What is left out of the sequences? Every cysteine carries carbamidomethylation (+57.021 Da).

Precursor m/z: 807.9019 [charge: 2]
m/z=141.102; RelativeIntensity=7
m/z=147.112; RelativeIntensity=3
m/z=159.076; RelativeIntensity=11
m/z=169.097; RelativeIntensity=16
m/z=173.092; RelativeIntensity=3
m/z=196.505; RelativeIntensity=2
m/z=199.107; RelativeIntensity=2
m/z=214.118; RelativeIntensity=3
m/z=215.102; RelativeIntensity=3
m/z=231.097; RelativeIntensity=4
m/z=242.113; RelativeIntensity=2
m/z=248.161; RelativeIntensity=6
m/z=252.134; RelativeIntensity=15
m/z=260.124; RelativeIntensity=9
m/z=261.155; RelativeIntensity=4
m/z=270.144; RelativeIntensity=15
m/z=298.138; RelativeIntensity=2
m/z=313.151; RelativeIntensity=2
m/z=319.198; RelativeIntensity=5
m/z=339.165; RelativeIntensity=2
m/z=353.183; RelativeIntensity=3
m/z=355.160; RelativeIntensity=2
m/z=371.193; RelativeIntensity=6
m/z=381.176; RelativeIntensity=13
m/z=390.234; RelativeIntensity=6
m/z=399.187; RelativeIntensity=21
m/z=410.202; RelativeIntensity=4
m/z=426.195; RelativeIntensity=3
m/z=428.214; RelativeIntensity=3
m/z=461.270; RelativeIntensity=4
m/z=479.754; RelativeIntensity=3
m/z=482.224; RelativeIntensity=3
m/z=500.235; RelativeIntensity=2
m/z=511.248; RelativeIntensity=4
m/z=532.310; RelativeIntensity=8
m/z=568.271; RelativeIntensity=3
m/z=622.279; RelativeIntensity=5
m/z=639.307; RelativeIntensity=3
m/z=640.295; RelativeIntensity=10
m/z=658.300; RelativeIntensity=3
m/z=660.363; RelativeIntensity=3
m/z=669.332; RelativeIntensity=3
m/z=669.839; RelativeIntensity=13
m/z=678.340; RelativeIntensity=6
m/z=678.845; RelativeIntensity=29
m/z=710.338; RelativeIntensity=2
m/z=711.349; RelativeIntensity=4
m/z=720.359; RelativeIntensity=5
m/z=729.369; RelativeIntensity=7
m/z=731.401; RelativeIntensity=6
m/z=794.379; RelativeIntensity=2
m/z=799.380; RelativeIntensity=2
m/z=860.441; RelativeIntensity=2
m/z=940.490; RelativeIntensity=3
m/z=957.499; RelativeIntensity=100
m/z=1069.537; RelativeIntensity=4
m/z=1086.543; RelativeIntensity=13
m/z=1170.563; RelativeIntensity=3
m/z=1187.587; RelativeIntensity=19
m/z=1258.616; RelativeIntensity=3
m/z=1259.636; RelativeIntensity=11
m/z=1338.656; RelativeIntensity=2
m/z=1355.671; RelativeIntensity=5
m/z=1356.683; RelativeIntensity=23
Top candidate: SATPATEPEAQAAAATK
Confidence: firm
PTMs: none
Monoisotopic mass: 1613.7897 Da
Matched intensity: 74%
Cleavages seen: 15 of 16
Protein match: DNA polymerase delta subunit 3 (SMACR_01838, A0A8S9A305)
Taxon: Sordaria macrospora
Neutral mass: 1613.789 Da
Order taken from the database: S1-A2
Annotated peaks: y1 +K (147.112); y2 +T (248.161); y3 +A (319.198); y4 +A (390.234); y5 +A (461.270); y6 +A (532.310); y7 +Q (660.363); y8 +A (731.401); y9 +E (860.441); y10 +P (957.499); y11 +E (1086.543); y12 +T (1187.587); y13 +A (1258.616); y14 +P (1355.671); y14 2+ (678.340); b2 +SA (159.076); b3 +T (260.124); b5 +PA (428.214); b7 +TE (658.300); y12-NH3 (1170.563); y14-NH3 (1338.656); y14-H2O 2+ (669.332); y14-NH3 2+ (669.839); y15-NH3 2+ (720.359); b3-H2O (242.113); b4-H2O (339.165); b5-H2O (410.202); b6-H2O (511.248); b7-H2O (640.295); precursor-NH3 2+ (799.380); internal PA-CO (141.102); internal PA (169.097); internal AT (173.092); internal TP (199.107); internal AAA (214.118); internal TE (231.097); internal ATP-H2O (252.134); internal ATP (270.144); internal PEA (298.138); internal TPAT (371.193); internal PATE (399.187); internal PEAQ (426.195); internal PEAQAA (568.271)

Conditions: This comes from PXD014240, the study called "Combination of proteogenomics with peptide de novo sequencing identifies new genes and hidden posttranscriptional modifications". Species: Sordaria macrospora. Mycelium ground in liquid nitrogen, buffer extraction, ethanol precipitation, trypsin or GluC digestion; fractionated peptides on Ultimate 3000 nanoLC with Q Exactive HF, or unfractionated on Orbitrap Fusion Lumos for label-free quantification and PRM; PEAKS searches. Digest: trypsin.